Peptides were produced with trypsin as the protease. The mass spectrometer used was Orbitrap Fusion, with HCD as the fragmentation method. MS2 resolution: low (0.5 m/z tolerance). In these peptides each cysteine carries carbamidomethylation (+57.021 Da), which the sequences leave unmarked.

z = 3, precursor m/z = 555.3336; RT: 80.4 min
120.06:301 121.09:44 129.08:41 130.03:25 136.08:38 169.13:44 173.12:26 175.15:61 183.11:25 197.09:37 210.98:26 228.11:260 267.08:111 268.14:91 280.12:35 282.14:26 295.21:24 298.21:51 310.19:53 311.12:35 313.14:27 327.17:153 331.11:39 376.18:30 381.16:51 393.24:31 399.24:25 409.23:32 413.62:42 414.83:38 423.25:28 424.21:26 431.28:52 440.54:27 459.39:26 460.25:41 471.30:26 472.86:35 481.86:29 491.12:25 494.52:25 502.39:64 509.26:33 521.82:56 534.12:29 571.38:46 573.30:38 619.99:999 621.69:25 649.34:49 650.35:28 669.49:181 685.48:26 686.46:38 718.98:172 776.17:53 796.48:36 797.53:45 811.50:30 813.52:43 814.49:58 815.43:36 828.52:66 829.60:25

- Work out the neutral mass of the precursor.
  1662.979 Da, which is the difference m/z − 1.00728 multiplied by 3.

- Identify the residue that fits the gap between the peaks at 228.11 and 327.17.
  Subtraction gives 99.06, which matches the residue mass of valine (V) (99.07).

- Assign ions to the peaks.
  {"y1": 175.15, "y3": 460.25, "y7": 828.52, "y11(2+)": 619.99, "y12(2+)": 669.49, "y13(2+)": 718.98, "b2": 228.11, "b3": 327.17, "y7 13C": 829.60}

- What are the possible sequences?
  LNVVPVTIPSLAERR
Estimated confidence: secure
Competing matches: -

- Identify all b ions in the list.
  b2 and b3.

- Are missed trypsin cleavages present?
  1 skipped, after R14.